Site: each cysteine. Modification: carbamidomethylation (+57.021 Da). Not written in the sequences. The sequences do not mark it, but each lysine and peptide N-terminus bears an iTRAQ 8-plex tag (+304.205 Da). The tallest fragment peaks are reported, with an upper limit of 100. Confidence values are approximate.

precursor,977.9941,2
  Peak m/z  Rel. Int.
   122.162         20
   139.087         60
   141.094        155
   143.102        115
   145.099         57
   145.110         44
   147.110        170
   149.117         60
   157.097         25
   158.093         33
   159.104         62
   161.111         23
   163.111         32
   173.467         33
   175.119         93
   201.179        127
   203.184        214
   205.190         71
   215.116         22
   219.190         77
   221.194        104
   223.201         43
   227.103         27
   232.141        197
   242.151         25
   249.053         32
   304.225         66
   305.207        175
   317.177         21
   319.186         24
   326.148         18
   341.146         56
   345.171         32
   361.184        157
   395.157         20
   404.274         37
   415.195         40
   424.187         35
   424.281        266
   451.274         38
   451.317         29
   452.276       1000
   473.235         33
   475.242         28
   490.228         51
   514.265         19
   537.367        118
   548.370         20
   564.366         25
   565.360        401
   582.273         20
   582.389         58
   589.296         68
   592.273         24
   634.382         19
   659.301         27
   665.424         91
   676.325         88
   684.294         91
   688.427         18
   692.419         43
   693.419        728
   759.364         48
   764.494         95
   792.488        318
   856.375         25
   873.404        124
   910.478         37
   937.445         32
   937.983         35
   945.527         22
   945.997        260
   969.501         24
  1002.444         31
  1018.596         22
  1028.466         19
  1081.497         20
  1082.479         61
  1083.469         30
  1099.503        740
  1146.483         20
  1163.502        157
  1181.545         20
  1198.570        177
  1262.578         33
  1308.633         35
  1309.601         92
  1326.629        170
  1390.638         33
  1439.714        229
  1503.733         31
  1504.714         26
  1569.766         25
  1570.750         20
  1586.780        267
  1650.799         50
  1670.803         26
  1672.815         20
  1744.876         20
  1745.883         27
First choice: FIQVPENM[+15.9949]SVEEGR
Estimated probability: 99%
Mods: oxidation on M8; Elemental formula: C77[13C]7H135N22[15N]O28S; Precursor error: -1.9 ppm; Share of listed intensity explained: 64%; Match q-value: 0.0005
Ion assignments: 158.093 (y1-NH3), 175.119 (y1), 215.116 (y2-NH3), 227.103 (PE internal), 232.141 (y2), 242.151 (IQ internal), 341.146 (PEN internal), 361.184 (y3), 424.281 (a1), 452.276 (b1), 490.228 (y4), 537.367 (a2), 565.360 (b2), 589.296 (y5), 659.301 (y6-NH3), 665.424 (a3), 676.325 (y6), 693.419 (b3), 759.364 (y7-CH4SO), 764.494 (a4), 792.488 (b4), 873.404 (y8-CH4SO), 945.997 (parent-CH4SO++), 969.501 (parent-NH3++), 1002.444 (y9-CH4SO), 1018.596 (b6), 1099.503 (y10-CH4SO), 1146.483 (y10-NH3), 1163.502 (y10), 1198.570 (y11-CH4SO), 1262.578 (y11), 1326.629 (y12-CH4SO), 1390.638 (y12), 1439.714 (y13-CH4SO), 1503.733 (y13)

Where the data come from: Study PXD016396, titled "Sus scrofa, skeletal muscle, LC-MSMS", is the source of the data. Sampled organism(s): Sus scrofa domesticus. Sample details: run type: fraction series; strain: Duroc x Landrace x Large White crossbred; material: longissimus dorsi skeletal muscle; multiplexed diets: control (1.31% lysine), lysine deficiency (0.83% lysine), lysine rescue, pooled reference; fraction: 10. Protease for the digest: trypsin. The spectra come from Orbitrap Fusion, and fragmentation was by HCD.